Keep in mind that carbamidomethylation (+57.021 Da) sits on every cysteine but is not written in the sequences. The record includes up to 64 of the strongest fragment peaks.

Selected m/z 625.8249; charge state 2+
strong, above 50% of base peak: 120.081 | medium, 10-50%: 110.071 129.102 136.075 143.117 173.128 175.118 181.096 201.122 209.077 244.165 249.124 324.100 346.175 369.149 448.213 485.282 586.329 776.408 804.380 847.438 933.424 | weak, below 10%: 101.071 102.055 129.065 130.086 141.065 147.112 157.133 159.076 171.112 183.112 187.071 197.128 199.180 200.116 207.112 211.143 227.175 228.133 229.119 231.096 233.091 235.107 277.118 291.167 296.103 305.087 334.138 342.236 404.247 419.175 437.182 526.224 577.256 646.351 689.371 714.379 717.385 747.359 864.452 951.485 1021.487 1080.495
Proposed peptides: {"ADLSFANQLGSK": 0.95}
Formula: C54H87N15O19
Error: +4.0 ppm
Cleavages seen: 8 of 11
Neutral mass: 1249.635 Da
Peptide ends: one end was not made by the enzyme
Residues whose order the peaks leave open: A1-D2, N7-Q8, G10-S11
Identified fragments: 101.07: Imm-Q; 120.08: Imm-F; 129.10: y1-H2O; 130.09: y1-NH3; 147.11: y1; 159.08: a2; 187.07: b2; 291.17: y3; 404.25: y4; 646.35: y6; 717.39: y7; 847.44: y8-NH3; 864.45: y8; 951.49: y9

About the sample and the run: Sample from Arabidopsis thaliana. The protein sample was treated with trypsin for digestion. The fragmentation method was HCD, and the measurements were made on Q Exactive Plus.